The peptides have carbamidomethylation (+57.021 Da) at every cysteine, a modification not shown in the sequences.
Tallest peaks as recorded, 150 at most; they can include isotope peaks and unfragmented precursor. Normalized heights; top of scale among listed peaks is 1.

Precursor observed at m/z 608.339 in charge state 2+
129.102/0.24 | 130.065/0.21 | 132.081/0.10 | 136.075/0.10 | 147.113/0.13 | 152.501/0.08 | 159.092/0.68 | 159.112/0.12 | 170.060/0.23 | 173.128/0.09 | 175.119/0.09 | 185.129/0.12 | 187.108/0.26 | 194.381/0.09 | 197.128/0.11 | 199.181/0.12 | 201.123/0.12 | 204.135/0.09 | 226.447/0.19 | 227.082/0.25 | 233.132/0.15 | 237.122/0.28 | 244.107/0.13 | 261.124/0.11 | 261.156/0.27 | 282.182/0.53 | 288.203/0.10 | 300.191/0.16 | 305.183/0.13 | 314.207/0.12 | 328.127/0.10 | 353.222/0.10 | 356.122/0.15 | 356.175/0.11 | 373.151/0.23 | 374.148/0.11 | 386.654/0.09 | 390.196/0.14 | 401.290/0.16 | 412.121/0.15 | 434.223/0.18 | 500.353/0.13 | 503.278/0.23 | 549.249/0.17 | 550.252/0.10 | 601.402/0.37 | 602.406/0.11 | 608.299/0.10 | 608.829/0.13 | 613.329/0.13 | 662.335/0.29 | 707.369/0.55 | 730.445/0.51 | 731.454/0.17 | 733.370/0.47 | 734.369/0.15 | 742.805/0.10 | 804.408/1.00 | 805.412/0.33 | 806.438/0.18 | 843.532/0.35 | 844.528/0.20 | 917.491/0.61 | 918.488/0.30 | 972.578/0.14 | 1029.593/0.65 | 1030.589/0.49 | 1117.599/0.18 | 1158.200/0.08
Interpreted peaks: y1 +R (175.119), y2 +L (288.203), y3 +I (401.290), y4 +V (500.353), y5 +T (601.402), y6 +E (730.445), y7 +I (843.532), y8 +E (972.578), y9 +G (1029.593), b2 +WG (244.107), b3 +E (373.151), TVI internal (314.207), W immonium (159.092), y5 M+1 (602.406), y6 M+1 (731.454), y7 M+1 (844.528), y9 M+1 (1030.589)
Leading candidate: WGEIETVILR
P(correct): 0.99
Not ruled out: none
Modified residues: none; Molecular formula: C56H90N14O16; Bonds covered: 9 of 9; Neutral mass: 1214.663 Da

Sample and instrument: Recorded for this sample: organism: Mycobacterium smegmatis; material: cell lysate immunoprecipitate; treatment: anti-FLAG pull-down; time: 12 h growth. Proteins were cut into peptides with trypsin. Peptides were fragmented with HCD and the spectra were recorded on orbitrap.